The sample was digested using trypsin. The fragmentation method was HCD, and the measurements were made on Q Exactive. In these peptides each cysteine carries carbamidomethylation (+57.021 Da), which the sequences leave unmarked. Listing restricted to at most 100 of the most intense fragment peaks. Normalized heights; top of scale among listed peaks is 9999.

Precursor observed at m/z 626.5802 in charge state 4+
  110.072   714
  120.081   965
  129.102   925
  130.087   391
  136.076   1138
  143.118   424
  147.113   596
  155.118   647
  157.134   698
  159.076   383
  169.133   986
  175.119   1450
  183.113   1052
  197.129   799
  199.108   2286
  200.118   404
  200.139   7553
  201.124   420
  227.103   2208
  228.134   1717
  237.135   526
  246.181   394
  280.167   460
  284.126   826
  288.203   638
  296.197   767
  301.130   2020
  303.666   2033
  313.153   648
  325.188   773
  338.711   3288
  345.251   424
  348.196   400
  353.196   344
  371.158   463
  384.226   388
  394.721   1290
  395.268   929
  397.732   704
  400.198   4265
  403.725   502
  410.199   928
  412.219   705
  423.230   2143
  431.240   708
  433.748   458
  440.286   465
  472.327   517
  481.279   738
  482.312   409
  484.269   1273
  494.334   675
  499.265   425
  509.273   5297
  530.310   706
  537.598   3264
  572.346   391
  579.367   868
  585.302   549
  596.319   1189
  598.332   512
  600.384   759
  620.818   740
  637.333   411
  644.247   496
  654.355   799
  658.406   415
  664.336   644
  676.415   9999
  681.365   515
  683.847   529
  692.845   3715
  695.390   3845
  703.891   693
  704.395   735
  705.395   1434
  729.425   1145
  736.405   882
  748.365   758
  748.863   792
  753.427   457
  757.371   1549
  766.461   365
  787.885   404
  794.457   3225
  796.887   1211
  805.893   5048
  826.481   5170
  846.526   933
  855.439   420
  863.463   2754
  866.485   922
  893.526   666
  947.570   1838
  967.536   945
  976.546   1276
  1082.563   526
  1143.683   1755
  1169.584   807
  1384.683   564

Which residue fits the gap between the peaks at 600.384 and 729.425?
The gap comes to 129.041. The residue that fits is glutamate (E), residue mass 129.043.

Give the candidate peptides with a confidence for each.
YHVPVVVVPEGSASDTHEQAILR (99%)

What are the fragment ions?
imm(H)	110.072
imm(Y)	136.076
y(1)	175.119
internal-PEG	284.126
y(2)	288.203
internal-VPV	296.197
b(2)	301.130
b(6)^2+	348.196
internal-PEGS	371.158
internal-VPVV	395.268
b(7)^2+	397.732
b(3)	400.198
y(7)^2+	433.748
y(4)	472.327
y(8)^2+	484.269
internal-PVVVV	494.334
y(15)^3+	537.598
y(10)^2+	585.302
b(5)	596.319
y(5)	600.384
y(11)^2+	620.818
y(12)^2+	664.336
y(13)^2+	692.845
b(6)	695.390
y(6)	729.425
y(14)-18^2+	748.365
y(14)-18^2+ M+1	748.863
y(14)^2+	757.371
a(7)	766.461
b(7)	794.457
y(15)-18^2+	796.887
y(15)^2+	805.893
y(7)	866.485
b(8)	893.526
y(8)	967.536
y(9)	1082.563
y(10)	1169.584
y(13)	1384.683
Further peaks fit a co-eluting peptide: NLPPSGAVPVTGIPPHVVK/3 at m/z 627.03, with y(1) 147.113, b(2) 228.134, y(2) 246.181, b(3) 325.188, y(3) 345.251, y(4) 482.312, b(5) 509.273, b(7) 637.333, y(6) 676.415, b(8) 736.405, y(8) 846.526, y(9) 947.570, y(11) 1143.683